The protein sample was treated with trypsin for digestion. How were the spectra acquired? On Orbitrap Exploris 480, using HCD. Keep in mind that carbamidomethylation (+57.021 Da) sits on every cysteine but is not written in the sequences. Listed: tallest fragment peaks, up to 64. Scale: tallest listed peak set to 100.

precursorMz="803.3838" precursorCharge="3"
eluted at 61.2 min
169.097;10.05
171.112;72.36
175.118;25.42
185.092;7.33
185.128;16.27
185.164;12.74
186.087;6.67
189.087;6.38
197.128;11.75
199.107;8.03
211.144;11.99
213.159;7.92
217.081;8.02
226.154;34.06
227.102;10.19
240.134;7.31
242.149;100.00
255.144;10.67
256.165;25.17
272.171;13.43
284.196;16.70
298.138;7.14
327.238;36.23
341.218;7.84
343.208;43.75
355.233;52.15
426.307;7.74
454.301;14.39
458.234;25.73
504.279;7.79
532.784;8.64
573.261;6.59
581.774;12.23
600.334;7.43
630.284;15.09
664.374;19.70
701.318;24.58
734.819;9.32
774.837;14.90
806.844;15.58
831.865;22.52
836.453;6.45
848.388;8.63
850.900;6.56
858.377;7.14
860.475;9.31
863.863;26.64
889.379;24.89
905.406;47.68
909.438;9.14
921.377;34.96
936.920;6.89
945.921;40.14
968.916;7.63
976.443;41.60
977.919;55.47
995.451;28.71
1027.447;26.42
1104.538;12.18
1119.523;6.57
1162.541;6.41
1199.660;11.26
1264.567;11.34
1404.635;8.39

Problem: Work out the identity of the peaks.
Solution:
- 175.118: y1 +R
- 272.171: y2 +P
- 343.208: y3 +A
- 458.234: y4 +D
- 573.261: y5 +D
- 630.284: y6 +G
- 701.318: y7 +A
- 848.388: y8 +F
- 905.406: y9 +G
- 976.443: y10 +A
- 1104.538: y11 +K
- 1264.567: y12 +C
- 734.819: y14++ +GM(+15.99)
- 806.844: y16++ +GS
- 863.863: y17++ +N
- 921.377: y18++ +D
- 977.919: y19++ +I
- 1027.447: y20++ +V
- 1119.523: y22++ +AL
- 171.112: b2 +VA
- 242.149: b3 +A
- 355.233: b4 +L
- 454.301: b5 +V
- 255.144: y2-NH3
- 1404.635: y14-CH4SO
- 831.865: y17-CH4SO++
- 889.379: y18-CH4SO++
- 945.921: y19-CH4SO++
- 968.916: y19-H2O++
- 995.451: y20-CH4SO++
- 836.453: b9-NH3
- 909.438: b19-H2O++
- 327.238: a4
- 426.307: a5
- 169.097: int. AP
- 185.128: int. AL
- 185.164: int. LV-CO
- 213.159: int. LV
- 256.165: int. AAL
- 284.196: int. ALV

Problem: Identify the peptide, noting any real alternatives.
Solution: VAALVIDNGSGM(+15.99)CKAGFAGDDAPR
Confidence: near certain
Lower-ranked matches: -